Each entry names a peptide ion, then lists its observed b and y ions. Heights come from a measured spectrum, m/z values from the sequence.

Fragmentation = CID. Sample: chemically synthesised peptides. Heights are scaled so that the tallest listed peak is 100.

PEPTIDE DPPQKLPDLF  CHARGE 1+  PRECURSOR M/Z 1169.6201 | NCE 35
679.377 | 3 b6
776.430 | 3 b7
957.540 | 3 y8
1004.541 | 4 b9
1054.593 | 100 y9

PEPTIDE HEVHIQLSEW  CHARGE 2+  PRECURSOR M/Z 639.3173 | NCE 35
205.097 | 10 y1
267.109 | 4 b2
334.140 | 4 y2
366.177 | 3 b3
372.693 | 23 b6++
421.172 | 9 y3
429.235 | 36 b7++
472.751 | 15 b8++
503.236 | 11 b4
506.267 | 2 y8++
534.256 | 13 y4
537.272 | 100 b9++
570.788 | 2 y9++
616.320 | 40 b5
662.314 | 12 y5
744.379 | 28 b6
775.398 | 5 y6
857.463 | 43 b7
912.457 | 6 y7
944.495 | 20 b8
1011.526 | 5 y8
1073.537 | 18 b9
1140.568 | 2 y9

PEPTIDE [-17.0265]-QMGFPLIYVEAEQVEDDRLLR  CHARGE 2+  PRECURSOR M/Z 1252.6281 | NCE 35
401.287 | 26 y3
447.170 | 44 b4
544.222 | 23 b5
557.388 | 63 y4
636.831 | 4 y10++
657.307 | 76 b6
672.415 | 100 y5
736.871 | 3 y12++
770.391 | 71 b7
786.405 | 13 y13++
787.442 | 19 y6
867.936 | 10 y14++
916.485 | 10 y7
924.479 | 14 y15++
933.454 | 28 b8
981.021 | 4 y16++
1015.553 | 6 y8
1029.547 | 64 y17++
1032.522 | 11 b9
1103.081 | 18 y18++
1109.030 | 16 b19++
1131.592 | 26 y19++
1143.612 | 17 y9
1161.565 | 5 b10
1197.112 | 2 y20++
1232.602 | 3 b11
1272.654 | 3 y10
1343.691 | 16 y11
1361.645 | 2 b12
1472.734 | 5 y12
1489.703 | 1 b13
1571.802 | 6 y13
1588.772 | 10 b14
1717.814 | 40 b15
1734.866 | 7 y14
1832.841 | 3 b16
1847.950 | 2 y15

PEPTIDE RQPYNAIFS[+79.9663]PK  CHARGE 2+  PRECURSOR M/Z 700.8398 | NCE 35
244.166 | 48 y2
285.167 | 22 b2
330.167 | 2 b5++
365.685 | 2 b6++
371.680 | 5 y6++
382.220 | 2 b3
411.164 | 17 y3
422.227 | 3 b7++
428.702 | 1 y7++
510.234 | 2 y8++
545.283 | 18 b4
558.232 | 21 y4
579.261 | 26 b9++
622.789 | 2 y10++
659.326 | 28 b5
671.316 | 16 y5
730.363 | 19 b6
742.354 | 12 y6
843.447 | 100 b7
856.396 | 8 y7
990.516 | 51 b8
1019.460 | 6 y8
1116.513 | 23 y9
1157.514 | 1 b9
1244.571 | 5 y10
1254.567 | 4 b10

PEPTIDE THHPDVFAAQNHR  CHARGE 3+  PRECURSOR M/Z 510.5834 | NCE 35
175.119 | 2 y1
239.114 | 24 b2
312.178 | 2 y2
313.162 | 4 y5++
344.164 | 2 b6++
348.680 | 4 y6++
376.173 | 9 b3
417.698 | 6 b7++
422.215 | 4 y7++
426.221 | 6 y3
453.217 | 13 b8++
471.749 | 7 y8++
473.226 | 5 b4
488.735 | 6 b9++
552.765 | 2 b10++
554.279 | 6 y4
577.789 | 24 y10++
588.253 | 2 b5
609.786 | 2 b11++
625.316 | 8 y5
646.318 | 100 y11++
678.316 | 2 b12++
687.321 | 5 b6
696.354 | 6 y6
834.389 | 2 b7
843.422 | 3 y7
905.426 | 2 b8
1057.517 | 2 y9

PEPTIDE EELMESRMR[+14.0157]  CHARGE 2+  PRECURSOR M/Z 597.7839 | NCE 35
189.135 | 14 y1
259.092 | 12 b2
282.158 | 20 y4++
320.175 | 8 y2
346.679 | 3 y5++
372.177 | 7 b3
412.199 | 7 y6++
438.200 | 2 b7++
468.741 | 100 y7++
476.276 | 2 y3
503.217 | 4 b4
533.263 | 84 y8++
563.308 | 24 y4
632.260 | 4 b5
692.351 | 5 y5
823.391 | 4 y6
875.393 | 11 b7
936.475 | 2 y7
1006.433 | 20 b8

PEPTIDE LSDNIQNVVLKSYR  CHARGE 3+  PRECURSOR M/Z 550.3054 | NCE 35
201.123 | 8 b2
316.150 | 2 b3
333.700 | 3 y5++
338.182 | 2 y2
383.235 | 9 y6++
425.214 | 12 y3
430.193 | 5 b4
432.769 | 5 y7++
489.790 | 12 y8++
543.277 | 5 b5
553.309 | 5 y4
610.362 | 14 y10++
666.393 | 11 y5
667.383 | 38 y11++
671.336 | 1 b6
724.896 | 85 y12++
765.462 | 9 y6
768.412 | 100 y13++
864.530 | 3 y7
884.447 | 1 b8

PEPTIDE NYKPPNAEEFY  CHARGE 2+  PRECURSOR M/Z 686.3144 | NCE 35
278.114 | 27 b2
329.150 | 36 y2
406.208 | 18 b3
457.722 | 8 b8++
458.192 | 14 y3
503.261 | 2 b4
522.243 | 31 b9++
547.761 | 3 y9++
587.235 | 49 y4
595.777 | 87 b10++
600.314 | 2 b5
629.293 | 10 y10++
658.272 | 9 y5
714.357 | 6 b6
785.394 | 24 b7
869.368 | 2 y7
914.437 | 20 b8
966.420 | 100 y8
1043.479 | 65 b9
1094.515 | 47 y9
1190.548 | 11 b10

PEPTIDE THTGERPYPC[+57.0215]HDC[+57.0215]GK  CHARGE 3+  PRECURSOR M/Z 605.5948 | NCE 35
239.114 | 17 b2
240.100 | 1 y4++
340.162 | 3 b3
364.165 | 13 y3
437.171 | 2 y7++
471.725 | 1 b8++
479.192 | 2 y4
645.279 | 3 y10++
668.796 | 1 b11++
709.801 | 1 y11++
726.310 | 12 b12++
738.311 | 38 y12++
788.835 | 100 y13++
806.325 | 1 b13++
834.836 | 3 b14++
873.334 | 2 y7
942.443 | 1 b8

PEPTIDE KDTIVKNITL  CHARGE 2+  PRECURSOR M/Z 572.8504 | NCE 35
233.150 | 43 y2
244.129 | 37 b2
294.689 | 3 y5++
343.216 | 15 b6++
344.224 | 5 y6++
345.177 | 10 b3
346.234 | 3 y3
400.237 | 7 b7++
400.766 | 5 y7++
451.289 | 5 y8++
456.779 | 100 b8++
458.261 | 42 b4
460.277 | 23 y4
507.303 | 93 b9++
508.803 | 12 y9++
557.329 | 100 b5
588.372 | 56 y5
685.424 | 34 b6
687.440 | 69 y6
799.467 | 16 b7
800.524 | 24 y7
901.572 | 65 y8
912.551 | 82 b8
1013.599 | 9 b9
1016.599 | 77 y9